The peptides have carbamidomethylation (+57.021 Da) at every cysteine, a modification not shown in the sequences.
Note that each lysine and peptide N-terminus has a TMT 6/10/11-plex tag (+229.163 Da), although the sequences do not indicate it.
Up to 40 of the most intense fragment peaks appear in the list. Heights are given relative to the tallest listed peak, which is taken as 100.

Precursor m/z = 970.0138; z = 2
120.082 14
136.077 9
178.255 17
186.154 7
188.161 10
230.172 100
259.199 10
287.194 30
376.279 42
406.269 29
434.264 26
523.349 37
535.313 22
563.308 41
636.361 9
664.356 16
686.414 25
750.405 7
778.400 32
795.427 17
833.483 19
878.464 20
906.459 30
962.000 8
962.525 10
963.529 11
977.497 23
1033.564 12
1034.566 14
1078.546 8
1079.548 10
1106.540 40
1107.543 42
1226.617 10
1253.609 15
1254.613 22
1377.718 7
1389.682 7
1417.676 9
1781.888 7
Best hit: GFETNQAEFYFK
Confidence: 0.99
Mods: only the fixed ones
Calculated mass: 1937.9929 Da
Intensity explained: 87%
Protein's organism: Desulfitobacterium hafniense
Order not fixed by the main ion series: none
Peak identities: 120.082 imm(F) | 136.077 imm(Y) | 230.172 cleaved tag | 259.199 a1 | 287.194 b1 | 376.279 y1 | 406.269 a2 | 434.264 b2 | 523.349 y2 | 535.313 a3 | 563.308 b3 | 636.361 a4 | 664.356 b4 | 686.414 y3 | 750.405 a5 | 778.400 b5 | 833.483 y4 | 878.464 a6 | 906.459 b6 | 962.525 y5 | 963.529 y5 iso1 | 977.497 b7 | 1033.564 y6 | 1034.566 y6 iso1 | 1078.546 a8 | 1106.540 b8 | 1107.543 b8 iso1 | 1253.609 b9 | 1254.613 b9 iso1

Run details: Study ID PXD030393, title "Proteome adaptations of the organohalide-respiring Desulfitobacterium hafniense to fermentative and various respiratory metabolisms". The material is from Desulfitobacterium hafniense DCB-2. Sample conditions: strain: DCB-2; material: cells; extract: OFF-Gel peptide fraction; fraction: 02. The proteins underwent trypsin digestion. Acquisition details: instrument Orbitrap Fusion Lumos, fragmentation HCD.